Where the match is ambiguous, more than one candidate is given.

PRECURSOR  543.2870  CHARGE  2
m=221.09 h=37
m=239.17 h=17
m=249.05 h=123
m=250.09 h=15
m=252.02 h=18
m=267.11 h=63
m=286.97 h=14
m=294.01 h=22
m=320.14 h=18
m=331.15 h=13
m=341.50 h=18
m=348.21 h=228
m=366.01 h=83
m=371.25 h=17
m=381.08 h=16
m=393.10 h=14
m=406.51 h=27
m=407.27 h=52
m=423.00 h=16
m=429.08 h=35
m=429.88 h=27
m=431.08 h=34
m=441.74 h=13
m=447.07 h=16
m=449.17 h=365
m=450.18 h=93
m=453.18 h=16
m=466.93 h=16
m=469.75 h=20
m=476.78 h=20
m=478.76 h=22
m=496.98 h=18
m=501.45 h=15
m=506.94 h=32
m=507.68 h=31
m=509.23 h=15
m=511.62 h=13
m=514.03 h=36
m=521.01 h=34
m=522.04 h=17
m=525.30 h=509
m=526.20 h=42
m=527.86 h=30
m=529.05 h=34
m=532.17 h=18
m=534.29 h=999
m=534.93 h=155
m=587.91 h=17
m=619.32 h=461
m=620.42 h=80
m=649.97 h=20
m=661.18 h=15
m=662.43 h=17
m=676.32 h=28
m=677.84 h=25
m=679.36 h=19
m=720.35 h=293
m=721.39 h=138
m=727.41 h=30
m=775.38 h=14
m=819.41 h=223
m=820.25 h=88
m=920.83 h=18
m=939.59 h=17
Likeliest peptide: EHVTPDLFK
Confidence: almost certain
Alternative assignments: none close
Elemental formula: C50H76N12O15 | Theoretical neutral mass: 1084.5553 Da | Error: +3.8 ppm | Share of listed intensity explained: 67% | Backbone bonds with an ion: 6 of 8 | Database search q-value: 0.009 | Protein match: Aconitate hydratase (Tb10.61.2880, Q388J9) | Residues: 606-614
Explained peaks: 294.01 y2, 407.27 y3, 619.32 y5, 720.35 y6, 819.41 y7, 478.76 y8 2+, 267.11 b2, 366.01 b3, 249.05 b2-H2O, 348.21 b3-H2O, 449.17 b4-H2O, 534.29 precursor-H2O 2+, 450.18 b4-H2O isotope, 620.42 y5 isotope, 721.39 y6 isotope, 820.25 y7 isotope

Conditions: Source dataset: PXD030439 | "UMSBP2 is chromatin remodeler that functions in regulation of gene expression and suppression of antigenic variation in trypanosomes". Origin (species): Trypanosoma brucei. Experimental condition: material: cell lysate; treatment: affinity pull-down with TbUMSBP2 bait; extract: high-salt eluate, SDS-PAGE gel band, tryptic digest. Digestion was done with trypsin. Tandem mass spectra were obtained on LTQ Orbitrap by means of CID fragmentation. Low-resolution MS/MS; allow 0.5 m/z on fragment masses.